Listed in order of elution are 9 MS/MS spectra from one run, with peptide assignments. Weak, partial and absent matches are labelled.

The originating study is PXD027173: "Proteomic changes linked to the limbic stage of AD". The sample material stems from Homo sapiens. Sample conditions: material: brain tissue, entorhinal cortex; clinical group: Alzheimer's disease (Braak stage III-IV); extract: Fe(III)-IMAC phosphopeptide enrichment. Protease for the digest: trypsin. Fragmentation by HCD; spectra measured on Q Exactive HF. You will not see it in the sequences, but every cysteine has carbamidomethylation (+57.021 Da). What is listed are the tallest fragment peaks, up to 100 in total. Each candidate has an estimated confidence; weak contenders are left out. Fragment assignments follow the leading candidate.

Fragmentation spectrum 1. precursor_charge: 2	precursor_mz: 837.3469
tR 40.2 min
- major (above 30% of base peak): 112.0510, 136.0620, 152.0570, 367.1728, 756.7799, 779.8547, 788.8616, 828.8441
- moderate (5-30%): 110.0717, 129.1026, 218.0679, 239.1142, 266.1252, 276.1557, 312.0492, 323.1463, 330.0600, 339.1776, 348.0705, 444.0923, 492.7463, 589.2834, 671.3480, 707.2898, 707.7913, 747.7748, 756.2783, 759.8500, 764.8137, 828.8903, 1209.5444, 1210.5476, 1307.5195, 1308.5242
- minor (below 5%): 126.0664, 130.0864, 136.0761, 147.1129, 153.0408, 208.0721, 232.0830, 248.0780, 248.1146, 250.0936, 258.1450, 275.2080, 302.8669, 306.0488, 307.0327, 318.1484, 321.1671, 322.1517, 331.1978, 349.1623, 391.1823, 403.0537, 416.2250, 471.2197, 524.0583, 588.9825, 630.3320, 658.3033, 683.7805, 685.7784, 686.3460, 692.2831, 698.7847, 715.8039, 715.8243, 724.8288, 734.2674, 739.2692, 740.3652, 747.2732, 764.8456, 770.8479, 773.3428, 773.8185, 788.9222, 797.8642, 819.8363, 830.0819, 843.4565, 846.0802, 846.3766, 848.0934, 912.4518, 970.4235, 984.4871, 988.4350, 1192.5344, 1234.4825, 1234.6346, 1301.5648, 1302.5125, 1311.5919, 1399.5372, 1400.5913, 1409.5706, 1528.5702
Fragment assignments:
- H immonium, 110.07
- y1-18, 129.10
- y1-17, 130.09
- Y immonium, 136.08
- y1, 147.11
- b3-18, 248.11
- y2-18, 258.15
- b3, 266.13
- y2, 276.16
- a4, 339.18
- b4-18, 349.16
- b4, 367.17
- y3, 391.18
- y5, 589.28
- y6-98, 658.30
- y6, 756.28
- y10-98, 1209.54
- y10, 1307.52
Candidate: AGHTPYYQS(ph)PTDEK (near certain, 98%)
Calculated monoisotopic mass: 1672.6770 Da | Precursor mass error: +1.3 ppm | Order not shown by the fragments: A1-H3, P5-Q8, P10-T11

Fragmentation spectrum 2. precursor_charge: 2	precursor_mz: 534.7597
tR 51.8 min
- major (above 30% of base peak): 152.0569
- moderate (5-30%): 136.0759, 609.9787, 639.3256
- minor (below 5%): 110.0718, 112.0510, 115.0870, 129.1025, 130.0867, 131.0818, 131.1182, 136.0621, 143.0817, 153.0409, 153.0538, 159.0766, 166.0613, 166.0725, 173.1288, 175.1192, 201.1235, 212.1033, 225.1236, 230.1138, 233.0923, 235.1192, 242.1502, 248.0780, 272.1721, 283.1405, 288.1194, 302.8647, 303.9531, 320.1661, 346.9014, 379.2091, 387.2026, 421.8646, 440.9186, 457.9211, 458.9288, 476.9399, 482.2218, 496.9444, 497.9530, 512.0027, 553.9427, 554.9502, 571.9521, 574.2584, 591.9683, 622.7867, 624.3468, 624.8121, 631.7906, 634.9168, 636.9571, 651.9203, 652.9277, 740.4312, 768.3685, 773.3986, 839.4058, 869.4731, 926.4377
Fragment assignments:
- a2, 115.09
- Y immonium, 136.08
- b2, 143.08
- y1, 175.12
- b3-18, 212.10
- b3, 230.11
- b4-18, 283.14
- y5(2+), 320.17
- y3, 379.21
- y5, 639.33
- y6, 768.37
- y7, 839.41
- y8, 926.44
Candidate: AASAEPYGFR (near certain, 99%)
Calculated monoisotopic mass: 1067.5036 Da | Precursor mass error: +1.2 ppm | Order not shown by the fragments: P6-Y7, G8-F9

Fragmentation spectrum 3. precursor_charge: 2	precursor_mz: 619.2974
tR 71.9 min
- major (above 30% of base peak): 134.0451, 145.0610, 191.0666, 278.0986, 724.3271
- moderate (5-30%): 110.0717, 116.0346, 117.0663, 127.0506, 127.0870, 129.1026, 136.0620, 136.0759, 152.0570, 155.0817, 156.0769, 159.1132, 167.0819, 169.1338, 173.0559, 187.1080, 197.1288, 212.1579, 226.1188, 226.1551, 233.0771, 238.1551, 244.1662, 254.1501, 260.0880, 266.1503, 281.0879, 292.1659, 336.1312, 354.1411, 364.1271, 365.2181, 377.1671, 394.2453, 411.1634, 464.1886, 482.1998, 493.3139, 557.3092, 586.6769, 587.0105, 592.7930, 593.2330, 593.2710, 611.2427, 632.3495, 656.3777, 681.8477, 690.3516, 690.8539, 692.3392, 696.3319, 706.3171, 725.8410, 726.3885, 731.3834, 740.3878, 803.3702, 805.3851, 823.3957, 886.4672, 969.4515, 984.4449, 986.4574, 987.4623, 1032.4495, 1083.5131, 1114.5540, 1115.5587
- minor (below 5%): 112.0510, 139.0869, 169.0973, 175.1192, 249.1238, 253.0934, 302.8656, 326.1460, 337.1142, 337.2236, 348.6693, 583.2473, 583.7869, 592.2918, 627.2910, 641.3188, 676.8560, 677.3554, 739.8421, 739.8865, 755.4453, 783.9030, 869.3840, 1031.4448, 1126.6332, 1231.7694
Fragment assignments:
- a2, 127.09
- y1-18, 129.10
- Y immonium, 136.08
- b2, 155.08
- a3, 226.16
- y2, 244.17
- b3, 254.15
- y5, 593.27
- y6, 692.34
- y7-18, 803.37
- y8-98, 886.47
- y8, 984.44
- y9, 1083.51
Candidate: GPVYEVPAT(ph)PK (likely, 65%)

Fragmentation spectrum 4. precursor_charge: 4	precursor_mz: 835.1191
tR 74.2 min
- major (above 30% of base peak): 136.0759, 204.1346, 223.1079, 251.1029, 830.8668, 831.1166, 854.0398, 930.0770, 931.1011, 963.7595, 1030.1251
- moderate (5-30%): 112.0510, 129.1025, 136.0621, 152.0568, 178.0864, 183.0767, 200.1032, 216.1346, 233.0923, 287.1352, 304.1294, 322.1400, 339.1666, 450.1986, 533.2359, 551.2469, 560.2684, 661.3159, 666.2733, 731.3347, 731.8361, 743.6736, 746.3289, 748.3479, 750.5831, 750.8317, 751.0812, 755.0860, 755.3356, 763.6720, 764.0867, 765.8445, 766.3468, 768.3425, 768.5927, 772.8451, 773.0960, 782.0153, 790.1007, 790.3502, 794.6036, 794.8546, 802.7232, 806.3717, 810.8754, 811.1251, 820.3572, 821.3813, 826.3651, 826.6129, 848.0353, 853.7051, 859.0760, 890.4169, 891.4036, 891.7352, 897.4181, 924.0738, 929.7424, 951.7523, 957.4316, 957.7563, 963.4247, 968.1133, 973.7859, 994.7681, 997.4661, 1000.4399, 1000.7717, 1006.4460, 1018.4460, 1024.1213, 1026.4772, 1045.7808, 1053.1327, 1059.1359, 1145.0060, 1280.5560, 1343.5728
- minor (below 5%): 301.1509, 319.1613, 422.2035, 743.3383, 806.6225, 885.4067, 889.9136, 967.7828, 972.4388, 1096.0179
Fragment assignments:
- y1-18, 129.10
- Y immonium, 136.08
- y2, 204.13
- a2, 223.11
- b2-18, 233.09
- b2, 251.10
- internal SAQ, 287.14
- y3-18, 301.15
- b3-18, 304.13
- y3, 319.16
- b3, 322.14
- a4, 422.20
- b4, 450.20
- b5-18, 533.24
- b5, 551.25
- y6, 560.27
- y7, 661.32
- b6, 666.27
- y21(3+), 743.34
- y21(3+)+i, 743.67
- y8, 748.35
- y16-98(2+), 765.84
- y16-98(2+)+i, 766.35
- p-17(4+), 830.87
- p-17(4+)+i, 831.12
- y24(3+), 853.71
- y9, 885.41
- b16-18(2+), 889.91
- b16-18(2+)+i, 890.42
- y25(3+), 891.40
- y26(3+), 929.74
- y27(3+), 963.42
- y10, 972.44
- b19(2+), 1026.48
Candidate: YSAQTDITDDSLDRKSPASS(ph)FSHSTPSGN(deam)GK (very likely, 90%)
Calculated monoisotopic mass: 3336.4420 Da | Precursor mass error: +1.6 ppm | Order not shown by the fragments: Y1-S2, T8-D10, S11-S19, S20-F21, P26-G28, G30-K31

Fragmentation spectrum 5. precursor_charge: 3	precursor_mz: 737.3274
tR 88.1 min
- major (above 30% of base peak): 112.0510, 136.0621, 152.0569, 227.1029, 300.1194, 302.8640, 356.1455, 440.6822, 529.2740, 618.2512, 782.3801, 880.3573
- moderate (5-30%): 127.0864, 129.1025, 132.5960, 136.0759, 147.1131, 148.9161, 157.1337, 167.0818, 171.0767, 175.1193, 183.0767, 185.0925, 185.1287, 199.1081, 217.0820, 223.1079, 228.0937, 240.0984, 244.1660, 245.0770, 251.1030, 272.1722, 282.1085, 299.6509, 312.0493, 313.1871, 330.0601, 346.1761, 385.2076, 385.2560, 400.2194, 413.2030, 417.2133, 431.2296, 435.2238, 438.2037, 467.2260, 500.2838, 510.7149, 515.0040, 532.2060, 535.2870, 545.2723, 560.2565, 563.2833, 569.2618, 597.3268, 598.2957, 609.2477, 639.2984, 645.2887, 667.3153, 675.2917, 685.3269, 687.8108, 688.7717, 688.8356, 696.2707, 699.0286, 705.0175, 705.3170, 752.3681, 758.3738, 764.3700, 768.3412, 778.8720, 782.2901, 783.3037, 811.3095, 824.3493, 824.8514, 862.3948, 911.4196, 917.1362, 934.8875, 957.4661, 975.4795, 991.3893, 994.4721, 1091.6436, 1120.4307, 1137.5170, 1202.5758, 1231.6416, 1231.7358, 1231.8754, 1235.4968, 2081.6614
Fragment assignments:
- Y immonium, 136.08
- a2, 157.13
- internal PS-18, 167.08
- y1, 175.12
- internal PS, 185.09
- b2, 185.13
- internal PE-28, 199.11
- internal SY-28, 223.11
- internal PE, 227.10
- internal SY, 251.10
- internal PSD-18, 282.11
- y5-98(2+), 299.65
- internal PSD, 300.12
- b3, 313.19
- internal PEE, 356.15
- b4, 400.22
- internal PSDL, 413.20
- y7(2+), 440.68
- y4, 529.27
- a5, 535.29
- b5-18, 545.27
- b5, 563.28
- y10-98(2+), 569.26
- y5-98, 598.30
- y10-18(2+), 609.25
- y10(2+), 618.25
- internal PSDLPE, 639.30
- y6-98, 685.33
- y5, 696.27
- y7-98, 782.38
- y6, 783.30
- y14(2+), 824.35
- y14(2+)+i, 824.85
- b8, 862.39
- y7, 880.36
- y8-98, 911.42
- b9-18, 957.47
- b9, 975.48
- y8-18, 991.39
- y9-18, 1120.43
- y10-98, 1137.52
- y10, 1235.50
Candidate: LAQSYPSDLPEEPSS(ph)PQER (near certain, 99%)
Calculated monoisotopic mass: 2208.9576 Da | Precursor mass error: +1.2 ppm | Order not shown by the fragments: L1-A2, P6-D8, P10-E12, P16-E18

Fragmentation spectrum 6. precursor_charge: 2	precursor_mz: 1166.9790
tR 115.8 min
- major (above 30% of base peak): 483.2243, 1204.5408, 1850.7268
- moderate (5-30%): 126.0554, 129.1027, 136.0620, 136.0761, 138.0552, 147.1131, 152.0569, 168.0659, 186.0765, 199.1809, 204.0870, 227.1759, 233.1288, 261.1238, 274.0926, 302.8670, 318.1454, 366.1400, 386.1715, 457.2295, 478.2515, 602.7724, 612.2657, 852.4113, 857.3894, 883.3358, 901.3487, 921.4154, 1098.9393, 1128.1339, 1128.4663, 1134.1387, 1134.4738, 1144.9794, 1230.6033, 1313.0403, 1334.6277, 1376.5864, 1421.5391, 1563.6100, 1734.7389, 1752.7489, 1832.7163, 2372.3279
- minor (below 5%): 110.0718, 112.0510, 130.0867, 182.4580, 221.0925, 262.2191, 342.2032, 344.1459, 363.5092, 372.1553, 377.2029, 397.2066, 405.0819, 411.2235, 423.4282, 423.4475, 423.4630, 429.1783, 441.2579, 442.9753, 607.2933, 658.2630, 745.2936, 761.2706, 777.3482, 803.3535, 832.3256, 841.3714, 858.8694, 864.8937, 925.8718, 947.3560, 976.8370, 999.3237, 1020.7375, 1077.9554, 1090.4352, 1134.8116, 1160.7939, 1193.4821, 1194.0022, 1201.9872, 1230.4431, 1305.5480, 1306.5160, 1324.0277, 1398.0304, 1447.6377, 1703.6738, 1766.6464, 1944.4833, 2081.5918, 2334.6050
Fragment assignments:
- H immonium, 110.07
- Y immonium, 136.08
- internal PYG, 318.15
- y3, 386.17
- internal PIDA, 397.21
- y4, 483.22
- y5, 612.27
- b6, 658.26
- b7, 745.29
- b8, 832.33
- y8, 841.37
- b9-98, 901.35
- b18(2+), 925.87
- b9, 999.32
- b12, 1306.52
- y13, 1334.63
- b13, 1421.54
- b15, 1563.61
- b17-18, 1703.67
- b18-98, 1752.75
- b18-18, 1832.72
- b18, 1850.73
Candidate: TATCHSSSS(ph)PPIDAASAEPYGF (near certain, 98%)
Calculated monoisotopic mass: 2331.9355 Da | Precursor mass error: +3.4 ppm | Order not shown by the fragments: T1-S6, P10-I12, S16-A17, Y20-F22

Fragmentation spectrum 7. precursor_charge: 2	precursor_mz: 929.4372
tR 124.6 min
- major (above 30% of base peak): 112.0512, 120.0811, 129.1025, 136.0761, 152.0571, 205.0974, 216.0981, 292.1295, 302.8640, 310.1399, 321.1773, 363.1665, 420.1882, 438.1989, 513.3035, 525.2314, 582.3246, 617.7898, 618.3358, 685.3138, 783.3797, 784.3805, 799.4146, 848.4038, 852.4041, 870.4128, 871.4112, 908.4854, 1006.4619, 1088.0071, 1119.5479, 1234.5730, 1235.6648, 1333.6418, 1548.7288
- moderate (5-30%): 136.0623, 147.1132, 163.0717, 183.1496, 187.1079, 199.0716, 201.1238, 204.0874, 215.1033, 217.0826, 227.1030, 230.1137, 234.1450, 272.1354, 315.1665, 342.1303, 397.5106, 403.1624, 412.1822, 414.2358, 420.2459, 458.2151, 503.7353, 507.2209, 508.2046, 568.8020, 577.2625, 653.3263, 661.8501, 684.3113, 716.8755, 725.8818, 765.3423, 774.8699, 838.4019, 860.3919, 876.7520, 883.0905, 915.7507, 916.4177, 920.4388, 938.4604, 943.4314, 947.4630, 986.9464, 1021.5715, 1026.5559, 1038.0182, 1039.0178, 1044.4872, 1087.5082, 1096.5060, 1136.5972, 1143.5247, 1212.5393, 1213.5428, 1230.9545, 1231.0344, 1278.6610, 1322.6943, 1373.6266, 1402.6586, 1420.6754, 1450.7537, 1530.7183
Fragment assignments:
- F immonium, 120.08
- y2, 163.07
- internal VS, 187.11
- internal FG, 205.10
- internal DV, 215.10
- internal SQ, 216.10
- internal TQ, 230.11
- y3-18, 292.13
- y3, 310.14
- internal VSQ, 315.17
- internal SQF, 363.17
- b4, 414.24
- y4-18, 420.19
- y4, 438.20
- b9(2+), 503.74
- y5-18, 507.22
- y5-17, 508.20
- b5, 513.30
- y5, 525.23
- b11-98(2+), 568.80
- b6-98, 582.32
- b11(2+), 617.79
- b12-98(2+), 618.34
- b13-98(2+), 661.85
- b14-98(2+), 725.88
- b14(2+), 774.87
- b15-98(2+), 799.41
- b15(2+), 848.40
- y8, 852.40
- b8-18, 860.39
- b9-98, 908.49
- p-18(2+), 920.44
- b9, 1006.46
- b10-98, 1021.57
- b10, 1119.55
- b11-98, 1136.60
- b11, 1234.57
- b12-98, 1235.66
- b13-98, 1322.69
- b12, 1333.64
- b13-18, 1402.66
- b13, 1420.68
- b14-98, 1450.75
- b14-18, 1530.72
- b14, 1548.73
Candidate: KLGDVS(ph)PTQIDVSQFGS (near certain, 99%)
Calculated monoisotopic mass: 1856.8557 Da | Precursor mass error: +2.2 ppm | Order not shown by the fragments: K1-D4, S6-Q9, G16-S17

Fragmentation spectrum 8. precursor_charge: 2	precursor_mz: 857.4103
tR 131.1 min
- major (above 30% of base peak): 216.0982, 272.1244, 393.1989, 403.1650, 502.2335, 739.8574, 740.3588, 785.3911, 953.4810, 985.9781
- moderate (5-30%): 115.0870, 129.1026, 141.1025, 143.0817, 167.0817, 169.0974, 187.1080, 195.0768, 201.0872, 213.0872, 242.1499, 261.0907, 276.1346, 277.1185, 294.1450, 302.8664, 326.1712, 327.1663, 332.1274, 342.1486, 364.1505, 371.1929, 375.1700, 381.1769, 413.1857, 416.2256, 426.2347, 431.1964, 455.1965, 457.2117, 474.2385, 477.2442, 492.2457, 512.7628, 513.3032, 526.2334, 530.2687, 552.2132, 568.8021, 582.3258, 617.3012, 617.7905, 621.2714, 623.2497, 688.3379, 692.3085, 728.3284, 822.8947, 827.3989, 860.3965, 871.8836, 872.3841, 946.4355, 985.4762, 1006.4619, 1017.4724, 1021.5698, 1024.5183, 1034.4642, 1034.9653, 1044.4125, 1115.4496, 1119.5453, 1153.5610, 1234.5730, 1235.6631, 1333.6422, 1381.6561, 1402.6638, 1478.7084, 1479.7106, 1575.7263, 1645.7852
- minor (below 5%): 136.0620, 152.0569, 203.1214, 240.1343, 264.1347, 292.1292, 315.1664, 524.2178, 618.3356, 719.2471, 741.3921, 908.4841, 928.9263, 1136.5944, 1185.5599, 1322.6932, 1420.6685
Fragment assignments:
- y2-18, 276.13
- y2-17, 277.12
- y2, 294.15
- y3-17, 364.15
- y3, 381.18
- b8-17(2+), 431.20
- b5, 513.30
- b11-98(2+), 568.80
- b6-98, 582.33
- b11(2+), 617.79
- b12-98(2+), 618.34
- b8-18, 860.40
- b9-98, 908.48
- b9, 1006.46
- b10-98, 1021.57
- b10, 1119.55
- b11-98, 1136.59
- b11, 1234.57
- b12-98, 1235.66
- b13-98, 1322.69
- b12, 1333.64
- b13-18, 1402.66
- b13, 1420.67
Candidate: KLGDVS(ph)PTQIDVSQF (very likely, 85%)
Calculated monoisotopic mass: 1712.8022 Da | Precursor mass error: +2.2 ppm | Order not shown by the fragments: K1-V5, S6-Q9, Q14-F15

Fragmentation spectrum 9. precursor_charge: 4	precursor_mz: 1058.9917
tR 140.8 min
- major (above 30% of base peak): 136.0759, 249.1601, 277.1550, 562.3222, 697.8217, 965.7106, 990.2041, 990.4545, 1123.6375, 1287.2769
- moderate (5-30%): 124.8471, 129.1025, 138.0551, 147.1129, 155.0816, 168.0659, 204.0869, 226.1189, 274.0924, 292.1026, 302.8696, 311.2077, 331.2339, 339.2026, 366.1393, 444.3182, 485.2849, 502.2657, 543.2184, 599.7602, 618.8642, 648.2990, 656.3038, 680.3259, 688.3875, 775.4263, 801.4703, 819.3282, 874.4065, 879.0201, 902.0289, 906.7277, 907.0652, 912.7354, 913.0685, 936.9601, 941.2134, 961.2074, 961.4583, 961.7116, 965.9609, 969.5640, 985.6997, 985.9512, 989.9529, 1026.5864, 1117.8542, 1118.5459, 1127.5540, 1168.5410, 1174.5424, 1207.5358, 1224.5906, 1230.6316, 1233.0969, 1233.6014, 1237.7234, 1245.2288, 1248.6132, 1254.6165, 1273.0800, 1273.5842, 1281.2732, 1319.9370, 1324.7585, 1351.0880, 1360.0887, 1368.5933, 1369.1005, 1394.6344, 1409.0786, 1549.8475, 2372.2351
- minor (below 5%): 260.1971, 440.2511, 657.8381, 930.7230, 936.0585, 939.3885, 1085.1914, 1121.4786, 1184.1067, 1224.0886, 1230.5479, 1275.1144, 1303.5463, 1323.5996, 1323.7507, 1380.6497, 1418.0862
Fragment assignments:
- y1-18, 129.10
- Y immonium, 136.08
- y1, 147.11
- internal PGA, 226.12
- a2, 249.16
- y2, 260.20
- b2, 277.16
- y3, 331.23
- internal LPGA, 339.20
- internal PGAIT, 440.25
- y4, 444.32
- y9(2+), 485.28
- b5, 502.27
- y11(2+), 562.32
- y12(2+), 618.86
- y6, 688.39
- y15(2+), 775.43
- y7, 801.47
- y9, 969.56
- y36(4+), 989.95
- y10, 1026.59
- y21-17(2+), 1118.55
- y11, 1123.64
- y23-98(2+), 1184.11
- y23-18(2+), 1224.09
- y23-17(2+), 1224.59
- y23(2+), 1233.10
- y24(2+), 1323.60
- y13, 1323.75
- y13+i, 1324.76
- y15, 1549.85
Candidate: YLPGAITS(ph)PDEHILT(ph)PDSSFSKS(ph)PESLPGPALEDIAIK (long shot, 15%) or YLPGAITS(ph)PDEHILT(ph)PDSS(ph)FSKSPESLPGPALEDIAIK (long shot, 10%) or YLPGAITS(ph)PDEHILTPDSS(ph)FSKS(ph)PESLPGPALEDIAIK (long shot, 5%) or YLPGAITS(ph)PDEHILT(ph)PDS(ph)SFSKSPESLPGPALEDIAIK (long shot, 5%)